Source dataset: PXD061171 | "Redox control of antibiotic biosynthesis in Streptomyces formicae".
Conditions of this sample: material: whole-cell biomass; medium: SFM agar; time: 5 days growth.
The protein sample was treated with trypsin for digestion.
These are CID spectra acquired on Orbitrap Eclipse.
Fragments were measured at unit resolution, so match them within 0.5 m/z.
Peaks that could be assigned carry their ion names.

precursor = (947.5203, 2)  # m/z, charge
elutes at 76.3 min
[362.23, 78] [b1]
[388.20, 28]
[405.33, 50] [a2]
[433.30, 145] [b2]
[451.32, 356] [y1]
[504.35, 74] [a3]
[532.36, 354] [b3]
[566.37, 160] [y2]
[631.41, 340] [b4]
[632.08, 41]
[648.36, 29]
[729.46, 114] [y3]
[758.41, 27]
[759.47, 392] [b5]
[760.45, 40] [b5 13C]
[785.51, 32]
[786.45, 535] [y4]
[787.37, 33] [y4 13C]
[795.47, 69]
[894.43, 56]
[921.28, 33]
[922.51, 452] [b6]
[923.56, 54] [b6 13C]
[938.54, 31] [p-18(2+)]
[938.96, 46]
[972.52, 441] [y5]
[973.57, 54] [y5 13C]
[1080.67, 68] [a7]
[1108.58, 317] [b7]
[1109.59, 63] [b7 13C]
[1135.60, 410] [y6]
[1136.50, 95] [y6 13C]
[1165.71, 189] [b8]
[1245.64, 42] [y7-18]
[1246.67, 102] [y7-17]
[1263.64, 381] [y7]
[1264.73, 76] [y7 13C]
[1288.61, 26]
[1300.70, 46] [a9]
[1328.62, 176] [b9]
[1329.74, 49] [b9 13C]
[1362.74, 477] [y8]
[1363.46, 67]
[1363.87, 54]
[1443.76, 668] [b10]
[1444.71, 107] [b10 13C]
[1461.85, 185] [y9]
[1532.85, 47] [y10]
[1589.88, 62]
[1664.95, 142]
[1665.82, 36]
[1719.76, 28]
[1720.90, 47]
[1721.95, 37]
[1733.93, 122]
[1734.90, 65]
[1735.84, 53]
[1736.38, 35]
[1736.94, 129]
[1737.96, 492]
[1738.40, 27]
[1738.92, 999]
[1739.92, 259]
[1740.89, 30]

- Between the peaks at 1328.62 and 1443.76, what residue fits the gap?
  Observed difference: 115.14. Matching residue: aspartate (D). Residue mass: 115.03.

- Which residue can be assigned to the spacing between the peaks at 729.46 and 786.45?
  For a gap of 56.99, the match is glycine (G), with residue mass 57.02.

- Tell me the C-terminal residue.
  Lysine, i.e. K.

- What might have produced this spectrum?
  * (+304.21)-GAVVQYWGYDK(+304.21) - 0.99

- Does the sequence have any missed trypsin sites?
  No missed sites.

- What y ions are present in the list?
  y1, y2, y3, y4, y5, y6, y7, y8, y9 and y10.

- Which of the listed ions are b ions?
  b1, b2, b3, b4, b5, b6, b7, b8, b9 and b10.

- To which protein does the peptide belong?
  beta-N-acetylhexosaminidase (KY5_2925c, A0A291Q8Z3), residues 384 to 394.